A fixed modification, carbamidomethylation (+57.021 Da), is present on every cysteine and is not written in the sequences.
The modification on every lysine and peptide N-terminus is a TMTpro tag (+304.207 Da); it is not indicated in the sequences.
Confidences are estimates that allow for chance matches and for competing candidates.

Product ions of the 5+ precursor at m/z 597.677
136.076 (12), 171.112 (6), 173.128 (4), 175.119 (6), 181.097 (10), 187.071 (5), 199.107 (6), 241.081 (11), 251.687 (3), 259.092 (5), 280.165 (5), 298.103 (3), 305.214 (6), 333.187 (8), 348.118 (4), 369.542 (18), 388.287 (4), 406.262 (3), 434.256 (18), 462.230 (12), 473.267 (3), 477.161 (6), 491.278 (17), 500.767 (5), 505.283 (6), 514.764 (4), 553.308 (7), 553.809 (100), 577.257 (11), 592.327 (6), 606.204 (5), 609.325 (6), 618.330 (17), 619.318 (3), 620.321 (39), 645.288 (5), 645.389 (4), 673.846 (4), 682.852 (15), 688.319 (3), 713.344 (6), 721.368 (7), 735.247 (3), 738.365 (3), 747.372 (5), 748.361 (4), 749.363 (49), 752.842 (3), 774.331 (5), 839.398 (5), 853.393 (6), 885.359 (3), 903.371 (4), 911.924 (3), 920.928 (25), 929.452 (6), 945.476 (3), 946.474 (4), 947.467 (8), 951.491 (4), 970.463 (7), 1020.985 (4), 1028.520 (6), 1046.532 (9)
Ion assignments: Y immonium = 136.076, internal PT-CO = 171.112, y1 = 175.119, internal PT-H2O = 181.097, internal GE = 187.071, internal PT = 199.107, internal EE-H2O = 241.081, internal EE = 259.092, tag ion = 305.214, y3 = 333.187, y7^3 = 369.542, a1 = 406.262, b1 = 434.256, y4 = 462.230, b2-H2O = 473.267, b2 = 491.278, y6^2 = 505.283, y7^2 = 553.809, y5 = 577.257, a3 = 592.327, y8-H2O^2 = 609.325, y8^2 = 618.330, b3 = 620.321, internal PKD = 645.389, y9-H2O^2 = 673.846, y9^2 = 682.852, a4 = 721.368, y10-H2O^2 = 738.365, y10^2 = 747.372, b4 = 749.363, y12-H3PO4^2 = 839.398, y13-H3PO4^2 = 920.928, b6-H2O = 929.452, b6 = 947.467, y14-H3PO4^2 = 970.463, y15-H3PO4^2 = 1020.985, b7-H2O = 1028.520, b7 = 1046.532
Peptide: EGEEPTVYS[Phospho]DEEEPKDESAR
Match confidence: near certain
Elemental formula: C110[13C]14H193N26[15N]4O52P
Theoretical neutral mass: 2983.3469 Da
Intensity explained: 82%
Protein's organism: Homo sapiens
Residues whose order the peaks leave open: P5-T6, Y8-D10, S18-A19

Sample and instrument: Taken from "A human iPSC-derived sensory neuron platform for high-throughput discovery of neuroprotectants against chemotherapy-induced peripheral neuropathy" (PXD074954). Sample from Homo sapiens. Sample details: run type: fraction series; extract: Fe-NTA phosphopeptide enrichment; fraction: 5. The proteins underwent trypsin digestion. The spectra come from Orbitrap Ascend, and fragmentation was by HCD.